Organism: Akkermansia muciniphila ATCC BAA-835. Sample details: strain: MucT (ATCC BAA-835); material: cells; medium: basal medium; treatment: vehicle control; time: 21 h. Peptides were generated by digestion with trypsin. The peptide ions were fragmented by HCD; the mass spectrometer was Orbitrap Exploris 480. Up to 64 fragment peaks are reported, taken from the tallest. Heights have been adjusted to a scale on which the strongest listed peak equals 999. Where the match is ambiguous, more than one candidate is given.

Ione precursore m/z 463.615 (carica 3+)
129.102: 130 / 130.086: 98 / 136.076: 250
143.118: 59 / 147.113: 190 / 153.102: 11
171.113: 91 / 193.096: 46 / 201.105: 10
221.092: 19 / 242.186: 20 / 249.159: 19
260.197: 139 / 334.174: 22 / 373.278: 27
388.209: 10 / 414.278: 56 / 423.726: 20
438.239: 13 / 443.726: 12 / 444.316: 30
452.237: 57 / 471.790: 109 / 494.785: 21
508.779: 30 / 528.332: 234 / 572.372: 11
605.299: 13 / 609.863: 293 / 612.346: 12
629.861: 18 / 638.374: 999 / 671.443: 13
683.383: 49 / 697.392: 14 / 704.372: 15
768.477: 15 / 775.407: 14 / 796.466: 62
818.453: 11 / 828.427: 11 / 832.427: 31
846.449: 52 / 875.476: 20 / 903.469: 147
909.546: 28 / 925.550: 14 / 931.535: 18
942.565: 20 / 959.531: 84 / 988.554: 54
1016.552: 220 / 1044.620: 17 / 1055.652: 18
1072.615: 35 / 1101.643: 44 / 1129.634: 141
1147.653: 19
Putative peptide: LGYLDRVQALLK (0.99)
Modified residues: none; Elemental formula: C64H109N17O17; Intensity explained: 80%; Protein match: Iron-containing alcohol dehydrogenase (Amuc_1911, B2UNK9); Position in protein: 45-56; Precursor neutral mass: 1387.823 Da; Residues whose order the peaks leave open: none
Fragment assignments: y1-H2O = 129.102; y1-NH3 = 130.086; imm(Y) = 136.076; a2 = 143.118; y1 = 147.113; b2-H2O = 153.102; b2 = 171.113; internal GY-CO = 193.096; internal GY = 221.092; y2-H2O = 242.186; y2 = 260.197; b3 = 334.174; y3 = 373.278; y7 2+ = 414.278; y4 = 444.316; y8 2+ = 471.790; b9 2+ = 508.779; y9 2+ = 528.332; y5 = 572.372; y10 2+ = 609.863; y11-NH3 2+ = 629.861; y11 2+ = 638.374; y6 = 671.443; y8-NH3 = 925.550; y8 = 942.565; a9 = 988.554; b9 = 1016.552; y9 = 1055.652; a10 = 1101.643; b10 = 1129.634